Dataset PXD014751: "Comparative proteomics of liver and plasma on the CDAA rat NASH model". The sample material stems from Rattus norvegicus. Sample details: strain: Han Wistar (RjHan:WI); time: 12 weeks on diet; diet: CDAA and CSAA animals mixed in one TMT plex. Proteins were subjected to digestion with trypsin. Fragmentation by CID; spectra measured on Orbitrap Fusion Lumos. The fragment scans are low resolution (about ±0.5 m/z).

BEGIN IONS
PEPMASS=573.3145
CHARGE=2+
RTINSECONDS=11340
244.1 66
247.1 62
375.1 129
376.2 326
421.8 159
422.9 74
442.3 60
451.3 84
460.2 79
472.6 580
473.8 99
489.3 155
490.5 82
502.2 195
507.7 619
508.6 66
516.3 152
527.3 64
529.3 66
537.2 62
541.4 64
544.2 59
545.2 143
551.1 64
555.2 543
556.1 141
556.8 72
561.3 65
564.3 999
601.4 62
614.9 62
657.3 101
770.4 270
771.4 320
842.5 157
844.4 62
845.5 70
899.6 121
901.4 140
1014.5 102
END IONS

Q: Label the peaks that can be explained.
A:
247.1 y2 +DL
375.1 y4 +AG
545.2 y6 +GL
601.4 b3 +[TMT6plex]-EEL
771.4 b5 +GL
842.5 b6 +A
899.6 b7 +G
1014.5 b8 +D
527.3 y6-H2O
460.2 a2
564.3 precursor-H2O++

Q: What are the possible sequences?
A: [TMT6plex]-EELGLAGDL
Confidence: near certain, 99%

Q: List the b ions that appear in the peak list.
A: b3, b5, b6, b7 and b8.

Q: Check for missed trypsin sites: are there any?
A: Zero missed sites.

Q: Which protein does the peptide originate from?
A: Cytochrome P450 4V2 (Cyp4v2, A2RRT9), residues 497 to 505.